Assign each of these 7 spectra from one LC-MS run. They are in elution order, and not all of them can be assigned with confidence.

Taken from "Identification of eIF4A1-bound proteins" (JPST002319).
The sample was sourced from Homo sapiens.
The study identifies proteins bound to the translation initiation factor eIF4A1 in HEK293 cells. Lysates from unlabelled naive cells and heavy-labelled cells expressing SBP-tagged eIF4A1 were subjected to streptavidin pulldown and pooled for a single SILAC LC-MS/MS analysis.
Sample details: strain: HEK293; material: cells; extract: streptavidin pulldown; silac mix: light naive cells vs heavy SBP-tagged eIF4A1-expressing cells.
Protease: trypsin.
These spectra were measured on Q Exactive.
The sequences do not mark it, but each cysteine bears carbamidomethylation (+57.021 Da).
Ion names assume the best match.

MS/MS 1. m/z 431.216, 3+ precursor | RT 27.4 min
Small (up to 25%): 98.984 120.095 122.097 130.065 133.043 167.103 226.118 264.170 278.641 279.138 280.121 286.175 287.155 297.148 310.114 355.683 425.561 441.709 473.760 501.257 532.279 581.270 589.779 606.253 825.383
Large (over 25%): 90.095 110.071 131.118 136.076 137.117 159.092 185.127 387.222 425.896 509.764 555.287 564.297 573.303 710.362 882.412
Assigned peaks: 185.127 (y(1)+), 286.175 (y(2)+), 387.222 (y(3)+), 573.303 (y(4)+), 287.155 (y(4)++), 710.362 (y(5)+), 355.683 (y(5)++), 825.383 (y(6)+), 882.412 (y(7)+), 441.709 (y(7)++), 509.764 (y(8)++), 589.779 (y(9)++), 555.287 (y(4)-H2O+), 278.641 (y(4)-NH3++), 581.270 (y(9)-NH3++), 297.148 (internal CK[Label:13C(6)15N(2)]), 310.114 (internal GDH), 110.071 (H immonium), 133.043 (C(cam) immonium), 159.092 (W immonium)
Top hit: ICK[Label:13C(6)15N(2)]GDHWTTR[Label:13C(6)15N(4)]
How sure: 99%

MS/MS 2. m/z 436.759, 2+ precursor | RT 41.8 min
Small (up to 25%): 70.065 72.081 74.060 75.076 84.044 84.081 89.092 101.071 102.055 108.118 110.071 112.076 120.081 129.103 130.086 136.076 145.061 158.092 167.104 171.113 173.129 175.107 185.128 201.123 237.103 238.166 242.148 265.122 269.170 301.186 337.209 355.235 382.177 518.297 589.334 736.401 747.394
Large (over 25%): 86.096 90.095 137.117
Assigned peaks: 185.128 (y(1)+), 242.148 (y(2)+), 355.235 (y(3)+), 518.297 (y(4)+), 589.334 (y(5)+), 736.401 (y(6)+), 337.209 (b(3)-H2O+), 382.177 (internal FAY), 86.096 (L/I immonium), 120.081 (F immonium), 136.076 (Y immonium)
Top hit: K[Label:13C(6)15N(2)]FAYLGR[Label:13C(6)15N(4)]
How sure: 98%

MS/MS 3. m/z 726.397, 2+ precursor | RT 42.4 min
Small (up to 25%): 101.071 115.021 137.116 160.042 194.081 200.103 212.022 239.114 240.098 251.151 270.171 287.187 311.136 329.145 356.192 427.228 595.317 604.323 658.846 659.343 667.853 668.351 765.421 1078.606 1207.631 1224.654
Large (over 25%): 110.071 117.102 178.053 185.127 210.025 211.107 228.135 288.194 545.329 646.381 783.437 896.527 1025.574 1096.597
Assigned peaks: -
Top hit: no confident match

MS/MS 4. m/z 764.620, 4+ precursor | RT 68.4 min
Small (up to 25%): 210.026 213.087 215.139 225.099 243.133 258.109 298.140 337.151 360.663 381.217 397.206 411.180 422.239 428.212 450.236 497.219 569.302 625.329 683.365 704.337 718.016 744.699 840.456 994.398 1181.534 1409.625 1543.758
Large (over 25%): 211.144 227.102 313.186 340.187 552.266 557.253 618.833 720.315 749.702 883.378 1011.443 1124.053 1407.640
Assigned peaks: 313.186 (y(3)+), 428.212 (y(4)+), 557.253 (y(5)+), 720.315 (y(6)+), 360.663 (y(6)++), 883.378 (y(7)+), 1011.443 (y(8)+), 1181.534 (y(10)+), 1407.640 (y(12)+), 704.337 (y(12)++), 1543.758 (y(13)+), 1124.053 (y(19)++), 749.702 (y(19)+++), 258.109 (b(3)+), 411.180 (y(4)-NH3+), 994.398 (y(8)-NH3+), 497.219 (y(8)-H2O++), 337.151 (b(4)-H2O+), 450.236 (b(5)-H2O+), 211.144 (internal PI), 213.087 (internal PD), 215.139 (internal IE-CO), 225.099 (internal SH), 227.102 (internal EP), 243.133 (internal IE), 298.140 (internal PEA), 340.187 (internal PIE), 397.206 (internal PEAV), 552.266 (internal PIEPD)
Top hit: EGAPIEPDPPVSHWK[Label:13C(6)15N(2)]PEAVQYYEDGAR[Label:13C(6)15N(4)]
How sure: 90%

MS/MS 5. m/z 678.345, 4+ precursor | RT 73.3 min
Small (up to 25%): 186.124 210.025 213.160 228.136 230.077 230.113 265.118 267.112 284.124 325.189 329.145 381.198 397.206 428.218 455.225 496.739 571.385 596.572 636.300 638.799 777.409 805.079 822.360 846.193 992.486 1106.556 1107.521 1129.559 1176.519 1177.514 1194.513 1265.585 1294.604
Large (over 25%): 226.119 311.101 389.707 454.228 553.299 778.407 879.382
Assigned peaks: 397.206 (y(3)+), 454.228 (y(4)+), 553.299 (y(5)+), 778.407 (y(7)+), 389.707 (y(7)++), 1106.556 (y(10)+), 636.300 (b(5)+), 822.360 (b(7)+), 879.382 (b(8)+), 992.486 (b(9)+), 496.739 (b(9)++), 1194.513 (b(11)+), 381.198 (y(7)-NH3++), 265.118 (b(2)-NH3+), 1176.519 (b(11)-H2O+), 1177.514 (b(11)-NH3+), 638.799 (b(12)-NH3++), 213.160 (internal VI), 226.119 (internal PQ), 228.136 (internal QV), 230.077 (internal DN), 325.189 (internal VPQ), 329.145 (internal QEA)
Top hit: DR[Label:13C(6)15N(4)]PQEADGIDSVIVVDNVPQVGPDR[Label:13C(6)15N(4)]
How sure: 90%

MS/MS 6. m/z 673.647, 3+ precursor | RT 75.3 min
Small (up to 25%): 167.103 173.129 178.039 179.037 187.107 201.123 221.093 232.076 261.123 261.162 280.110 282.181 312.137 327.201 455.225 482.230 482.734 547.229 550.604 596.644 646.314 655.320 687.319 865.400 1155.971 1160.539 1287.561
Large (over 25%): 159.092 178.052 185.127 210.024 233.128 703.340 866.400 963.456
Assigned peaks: 185.127 (y(1)+), 646.314 (y(5)+), 703.340 (y(6)+), 866.400 (y(7)+), 963.456 (y(8)+), 482.230 (y(8)++), 201.123 (b(2)+), 1160.539 (y(11)-H2O+), 282.181 (b(3)-H2O+), 173.129 (a(2)+), 187.107 (internal SV), 221.093 (internal YG), 232.076 (internal AC), 233.128 (internal PY-CO), 261.123 (internal PY), 482.734 (y(8)++ 13C)
Top hit: LSVACFYGGTPYGGQFER[Label:13C(6)15N(4)]
How sure: 90%

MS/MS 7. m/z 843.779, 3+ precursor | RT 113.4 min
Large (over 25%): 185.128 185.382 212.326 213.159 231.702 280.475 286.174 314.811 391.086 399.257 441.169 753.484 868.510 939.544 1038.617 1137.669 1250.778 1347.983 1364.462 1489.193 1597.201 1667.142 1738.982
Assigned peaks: 185.128 (y(1)+), 286.174 (y(2)+), 399.257 (y(3)+), 753.484 (y(6)+), 868.510 (y(7)+), 939.544 (y(8)+), 1038.617 (y(9)+), 1250.778 (y(11)+), 441.169 (b(4)-H2O+), 213.159 (internal VL)
Top hit: ESQNVDFICSVLVVADQLLITR[Label:13C(6)15N(4)]
How sure: 90%